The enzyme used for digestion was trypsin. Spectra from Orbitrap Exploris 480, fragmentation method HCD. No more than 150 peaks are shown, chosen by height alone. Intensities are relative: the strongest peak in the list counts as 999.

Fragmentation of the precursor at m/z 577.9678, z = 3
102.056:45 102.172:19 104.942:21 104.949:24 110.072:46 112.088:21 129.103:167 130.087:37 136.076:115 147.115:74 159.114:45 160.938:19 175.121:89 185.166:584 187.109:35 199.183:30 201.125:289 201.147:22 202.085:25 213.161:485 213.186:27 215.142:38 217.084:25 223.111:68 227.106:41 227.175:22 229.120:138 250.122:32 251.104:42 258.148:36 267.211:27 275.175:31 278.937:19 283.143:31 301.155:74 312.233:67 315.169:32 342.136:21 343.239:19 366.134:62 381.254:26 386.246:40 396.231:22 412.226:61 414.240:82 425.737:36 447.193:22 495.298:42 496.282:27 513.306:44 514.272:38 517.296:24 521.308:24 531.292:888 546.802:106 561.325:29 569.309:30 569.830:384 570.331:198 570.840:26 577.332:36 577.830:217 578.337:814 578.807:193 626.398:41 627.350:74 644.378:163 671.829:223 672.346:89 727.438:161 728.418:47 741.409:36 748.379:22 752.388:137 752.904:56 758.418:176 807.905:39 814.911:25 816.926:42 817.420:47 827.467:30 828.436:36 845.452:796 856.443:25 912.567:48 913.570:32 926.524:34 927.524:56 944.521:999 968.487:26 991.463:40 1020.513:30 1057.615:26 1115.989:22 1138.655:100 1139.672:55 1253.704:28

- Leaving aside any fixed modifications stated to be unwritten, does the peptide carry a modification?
  No, there is none to report.

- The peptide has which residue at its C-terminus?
  Lysine, written K.

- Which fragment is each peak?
  147.115 → y(1) +K
275.175 → y(2) +Q
517.296 → y(4) +LE
727.438 → y(6) +PL
912.567 → y(8) +GK
521.308 → y(9)++ +E
1138.655 → y(10) +P
569.830 → y(10)++
1253.704 → y(11) +D
627.350 → y(11)++
752.388 → y(13)++ +SY
816.926 → y(14)++ +E
229.120 → b(2) +VE
129.103 → y(1)-H2O
130.087 → y(1)-NH3
258.148 → y(2)-NH3
561.325 → y(10)-NH3++
807.905 → y(14)-H2O++
201.125 → a(2)
315.169 → internal EGK
366.134 → internal SYD
412.226 → internal PEGK
102.056 → imm E
136.076 → imm Y
570.331 → y(10)++ 13C
817.420 → y(14)++ 13C
913.570 → y(8) 13C

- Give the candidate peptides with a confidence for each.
  VESYDPEGKPLLEQK
Match probability: 99%
Probably mixed in: VIVSNIPGTTR, charge 2, m/z 578.84; its peaks: y(1) 175.121, b(2) 213.161, b(3) 312.233, b(5) 513.306, y(5) 531.292, y(6) 644.378, y(7) 758.418, y(8) 845.452, y(9) 944.521, y(10) 1057.615